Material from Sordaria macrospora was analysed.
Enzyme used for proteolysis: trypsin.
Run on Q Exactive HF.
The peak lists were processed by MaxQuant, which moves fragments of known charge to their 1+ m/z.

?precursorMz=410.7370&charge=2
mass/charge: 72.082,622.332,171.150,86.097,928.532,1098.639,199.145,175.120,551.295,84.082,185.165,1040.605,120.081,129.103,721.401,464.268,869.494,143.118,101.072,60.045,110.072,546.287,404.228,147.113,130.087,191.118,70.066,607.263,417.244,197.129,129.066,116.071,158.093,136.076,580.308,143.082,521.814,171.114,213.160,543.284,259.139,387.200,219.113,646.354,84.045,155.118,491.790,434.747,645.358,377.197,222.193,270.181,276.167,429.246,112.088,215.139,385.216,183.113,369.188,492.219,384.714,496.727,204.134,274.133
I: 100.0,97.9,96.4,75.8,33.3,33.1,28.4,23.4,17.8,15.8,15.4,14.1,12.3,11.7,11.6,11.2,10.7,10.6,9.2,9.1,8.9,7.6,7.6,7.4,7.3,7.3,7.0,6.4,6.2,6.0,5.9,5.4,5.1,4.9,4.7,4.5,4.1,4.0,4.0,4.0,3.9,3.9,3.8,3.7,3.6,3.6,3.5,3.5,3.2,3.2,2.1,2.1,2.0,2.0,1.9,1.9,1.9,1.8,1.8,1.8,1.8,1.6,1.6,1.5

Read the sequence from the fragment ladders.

In neutral form, the 2+ precursor at m/z 410.7370 has a mass of 819.459 Da.

Stepping through the y ions from the C-terminus, beginning from water plus a proton (19.018):
y1 175.120: +156.102 = R
y2 276.167: +101.047 = T
y3 404.228: +128.061 = Q
y4 551.295: +147.067 = F
y5 622.332: +71.037 = A
y6 721.401: +99.069 = V
Whole peptide (MH+) minus the last y ion: 99.07 = V

b series, read from the N-terminus, starting from a proton (1.007):
b2 199.145: +198.138 = a gap consistent with V + V
b3 270.181: +71.036 = A
b(n) 646.354: +376.173 = an unread stretch
Mass difference, last b ion to MH+ minus H2O: 156.10 = R

With a calculated mass of 819.460 Da, VVAFQTR is the matched peptide.

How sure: 99%
Ions assigned: 72.082 immonium V, 622.332 y5+, 171.150 a2+, 199.145 b2+, 175.120 y1+, 551.295 y4+, 120.081 immonium F, 721.401 y6+, 143.118 internal VA-CO, 101.072 immonium Q, 404.228 y3+, 191.118 internal AF-CO, 158.093 y1-NH3+, 171.114 internal VA, 259.139 y2-NH3+, 387.200 y3-NH3+, 219.113 internal AF, 646.354 b6+, 84.045 immonium Q-NH3, 270.181 b3+, 276.167 y2+, 112.088 immonium R-NH3